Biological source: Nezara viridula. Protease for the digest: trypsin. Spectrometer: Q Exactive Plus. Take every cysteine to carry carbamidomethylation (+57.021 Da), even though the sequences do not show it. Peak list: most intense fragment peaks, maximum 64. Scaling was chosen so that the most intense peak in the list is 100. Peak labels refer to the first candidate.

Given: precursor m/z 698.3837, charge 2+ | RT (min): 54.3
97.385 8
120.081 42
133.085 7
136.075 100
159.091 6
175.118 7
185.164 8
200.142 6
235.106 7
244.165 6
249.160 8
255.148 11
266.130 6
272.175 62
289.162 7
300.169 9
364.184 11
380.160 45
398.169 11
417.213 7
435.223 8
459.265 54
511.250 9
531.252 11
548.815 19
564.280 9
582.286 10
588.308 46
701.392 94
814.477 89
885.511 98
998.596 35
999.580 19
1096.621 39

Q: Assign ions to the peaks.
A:
| m/z | ion |
|---|---|
| 175.118 | y1 |
| 289.162 | y2 |
| 459.265 | y4 |
| 588.308 | y5 |
| 701.392 | y6 |
| 814.477 | y7 |
| 885.511 | y8 |
| 998.596 | y9 |
| 235.106 | b2 |
| 398.169 | b3 |
| 511.250 | b4 |
| 582.286 | b5 |
| 380.160 | b3-H2O |
| 564.280 | b5-H2O |
| 364.184 | SYL internal |
| 435.223 | SYLA internal |
| 120.081 | imm. F |
| 136.075 | imm. Y |

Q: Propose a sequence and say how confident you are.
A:
1) FSYLAIIEGINR (99%)